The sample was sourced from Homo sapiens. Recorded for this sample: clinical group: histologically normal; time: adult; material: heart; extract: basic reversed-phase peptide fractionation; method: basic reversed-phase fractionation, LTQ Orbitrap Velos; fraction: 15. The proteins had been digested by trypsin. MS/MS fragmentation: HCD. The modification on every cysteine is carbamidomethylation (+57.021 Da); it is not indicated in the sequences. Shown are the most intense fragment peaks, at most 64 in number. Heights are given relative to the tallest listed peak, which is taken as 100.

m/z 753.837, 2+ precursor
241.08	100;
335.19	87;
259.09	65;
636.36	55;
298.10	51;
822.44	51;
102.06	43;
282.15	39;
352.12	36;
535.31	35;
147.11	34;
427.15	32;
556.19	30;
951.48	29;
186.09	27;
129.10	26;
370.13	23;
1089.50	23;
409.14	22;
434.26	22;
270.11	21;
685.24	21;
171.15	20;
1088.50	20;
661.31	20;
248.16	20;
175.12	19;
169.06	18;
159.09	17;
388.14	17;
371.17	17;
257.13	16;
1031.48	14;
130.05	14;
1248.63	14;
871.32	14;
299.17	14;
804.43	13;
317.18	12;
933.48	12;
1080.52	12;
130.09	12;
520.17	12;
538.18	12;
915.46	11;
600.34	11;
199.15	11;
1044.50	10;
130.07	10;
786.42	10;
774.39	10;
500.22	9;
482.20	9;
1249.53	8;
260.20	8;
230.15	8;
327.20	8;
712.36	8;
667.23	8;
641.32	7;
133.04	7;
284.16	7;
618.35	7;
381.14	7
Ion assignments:
- y1, 147.11
- y2, 248.16
- y3, 335.19
- y4, 434.26
- y5, 535.31
- y6, 636.36
- y7, 822.44
- y8, 951.48
- y9, 1080.52
- b2, 169.06
- b3, 298.10
- b4, 427.15
- b5, 556.19
- b6, 685.24
- b7, 871.32
- y1-H2O, 129.10
- y1-NH3, 130.09
- y2-H2O, 230.15
- y3-H2O, 317.18
- y6-H2O, 618.35
- y7-H2O, 804.43
- y8-H2O, 933.48
- b4-H2O, 409.14
- b5-H2O, 538.18
- b6-H2O, 667.23
- a3, 270.11
- internal EE-H2O, 241.08
- internal EE, 259.09
- internal EEE-H2O, 370.13
- internal EEE, 388.14
- Imm-E, 102.06
- Imm-W, 159.09
Hits:
#1 [Gln->pyro-Glu]-QGEEEEWTTVSTK 99%
Elemental formula: C64H95N15O27
Monoisotopic mass: 1505.6522 Da
Matched intensity: 67%
Protein's organism: Homo sapiens
Observed mass: 1505.659 Da